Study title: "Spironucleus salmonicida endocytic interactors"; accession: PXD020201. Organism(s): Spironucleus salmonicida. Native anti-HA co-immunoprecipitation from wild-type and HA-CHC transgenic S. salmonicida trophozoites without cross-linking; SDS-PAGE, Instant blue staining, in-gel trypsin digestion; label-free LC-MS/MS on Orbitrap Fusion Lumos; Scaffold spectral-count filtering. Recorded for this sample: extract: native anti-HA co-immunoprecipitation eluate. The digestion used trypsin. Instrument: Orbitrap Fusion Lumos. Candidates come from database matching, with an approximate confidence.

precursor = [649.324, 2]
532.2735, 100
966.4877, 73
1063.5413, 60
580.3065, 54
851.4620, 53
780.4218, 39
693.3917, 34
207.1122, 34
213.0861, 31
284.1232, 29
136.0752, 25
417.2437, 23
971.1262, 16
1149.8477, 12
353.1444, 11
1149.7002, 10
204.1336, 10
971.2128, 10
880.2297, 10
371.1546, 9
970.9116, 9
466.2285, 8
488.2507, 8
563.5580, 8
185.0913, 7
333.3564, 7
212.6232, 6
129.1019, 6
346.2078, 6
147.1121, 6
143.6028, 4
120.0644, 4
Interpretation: YAPDASIYAAAGK (confident, 99%)
Elemental formula: C59H88N14O19 | Monoisotopic mass: 1296.6350 Da | Backbone bonds with an ion: 10 of 12 | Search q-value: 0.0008 | Protein: WD domain, G-beta repeat-containing protein (SS50377_15792, V6LIJ3) | Species: Spironucleus salmonicida | Precursor neutral mass: 1296.633 Da
Fragment assignments: 532.2735 y11^2, 966.4877 y10, 1063.5413 y11, 580.3065 y6, 851.4620 y9, 780.4218 y8, 693.3917 y7, 207.1122 a2, 213.0861 internal-PD, 284.1232 internal-APD, 136.0752 immonium Y, 417.2437 y5, 204.1336 y2, 371.1546 internal-PDAS, 185.0913 internal-PD-CO, 129.1019 y1-H2O, 346.2078 y4, 147.1121 y1